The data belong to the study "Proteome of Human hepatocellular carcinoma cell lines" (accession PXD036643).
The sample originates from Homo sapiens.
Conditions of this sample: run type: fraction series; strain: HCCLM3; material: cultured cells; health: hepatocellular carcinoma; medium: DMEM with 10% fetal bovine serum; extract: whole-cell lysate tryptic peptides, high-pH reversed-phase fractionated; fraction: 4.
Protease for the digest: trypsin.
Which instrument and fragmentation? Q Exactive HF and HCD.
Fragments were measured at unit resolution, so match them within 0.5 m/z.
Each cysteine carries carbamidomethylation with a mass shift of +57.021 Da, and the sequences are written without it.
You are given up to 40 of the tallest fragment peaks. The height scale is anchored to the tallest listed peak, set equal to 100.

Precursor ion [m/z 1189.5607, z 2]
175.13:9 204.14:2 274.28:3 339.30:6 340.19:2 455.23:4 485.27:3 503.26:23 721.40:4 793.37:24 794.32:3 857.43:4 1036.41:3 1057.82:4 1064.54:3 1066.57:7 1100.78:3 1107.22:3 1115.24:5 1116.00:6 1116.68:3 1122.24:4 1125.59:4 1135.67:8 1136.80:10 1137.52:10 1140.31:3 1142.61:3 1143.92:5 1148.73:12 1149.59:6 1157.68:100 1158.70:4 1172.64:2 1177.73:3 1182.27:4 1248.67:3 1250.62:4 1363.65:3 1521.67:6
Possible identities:
1. M[Oxidation]VRPNQDGTLIASCSNDQTVR, probability 90%
PTMs: oxidation on M1 | Error: -1.9 ppm | Share of listed intensity explained: 23% | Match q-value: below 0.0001 | Protein match: Platelet-activating factor acetylhydrolase IB subunit beta (PAFAH1B1, P43034) | Location: 239-259 | Observed mass: 2377.107 Da | Order taken from the database: V2-D7, G8-T9, A12-D17, Q18-T19
Assigned peaks: 503.26 is y4; 1137.52 is y10; 175.13 is y1; 1116.00 is y20++; 1521.67 is y14; 1250.62 is y11; 857.43 is b7; 1363.65 is y12; 274.28 is y2; 485.27 is y4-H2O; 1107.22 is y20-H2O++